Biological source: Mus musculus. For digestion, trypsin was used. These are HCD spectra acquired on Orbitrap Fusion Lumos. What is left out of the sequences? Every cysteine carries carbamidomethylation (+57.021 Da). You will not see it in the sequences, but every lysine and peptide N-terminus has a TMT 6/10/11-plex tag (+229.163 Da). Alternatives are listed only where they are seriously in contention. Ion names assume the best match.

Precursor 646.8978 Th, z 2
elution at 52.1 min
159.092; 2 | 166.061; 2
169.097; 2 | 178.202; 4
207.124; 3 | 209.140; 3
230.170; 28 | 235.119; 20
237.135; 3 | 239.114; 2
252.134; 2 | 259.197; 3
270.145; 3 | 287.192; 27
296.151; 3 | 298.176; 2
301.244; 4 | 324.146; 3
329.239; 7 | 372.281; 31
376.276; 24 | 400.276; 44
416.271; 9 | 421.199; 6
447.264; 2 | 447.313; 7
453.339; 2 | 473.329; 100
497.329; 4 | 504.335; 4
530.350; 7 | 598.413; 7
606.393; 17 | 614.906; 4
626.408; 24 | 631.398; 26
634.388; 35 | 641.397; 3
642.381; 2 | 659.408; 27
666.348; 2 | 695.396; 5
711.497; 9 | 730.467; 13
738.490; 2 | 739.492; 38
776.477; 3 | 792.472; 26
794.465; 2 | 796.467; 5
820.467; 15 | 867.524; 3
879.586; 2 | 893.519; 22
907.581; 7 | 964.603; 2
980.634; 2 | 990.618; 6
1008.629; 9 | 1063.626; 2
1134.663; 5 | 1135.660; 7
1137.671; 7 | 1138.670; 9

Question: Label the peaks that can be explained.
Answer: 376.276 y1 +K | 473.329 y2 +P | 659.408 y3 +W | 796.467 y4 +H | 893.519 y5 +P | 447.264 y5++ | 287.192 b1 +G | 400.276 b2 +L | 497.329 b3 +P | 634.388 b4 +H | 820.467 b5 +W | 641.397 y3-H2O | 642.381 y3-NH3 | 259.197 a1 | 372.281 a2 | 606.393 a4 | 792.472 a5 | 207.124 internal PH-CO | 235.119 internal PH | 296.151 internal HW-CO | 324.146 internal HW | 421.199 internal PHW | 159.092 immonium W | 230.170 tag ion

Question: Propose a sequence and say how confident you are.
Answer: GLPHWPK
Confidence in the match: 0.99

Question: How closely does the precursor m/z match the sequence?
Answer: That is an error of +0.3 ppm, since the calculated m/z is 646.8976.

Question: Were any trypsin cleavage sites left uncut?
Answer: No missed sites.

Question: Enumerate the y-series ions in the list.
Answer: y1, y2, y3, y4 and y5.

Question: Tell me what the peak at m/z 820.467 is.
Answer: Ion: b5. m/z: 820.467. Corresponds to the first 5 residues (GLPHW), charge 1+.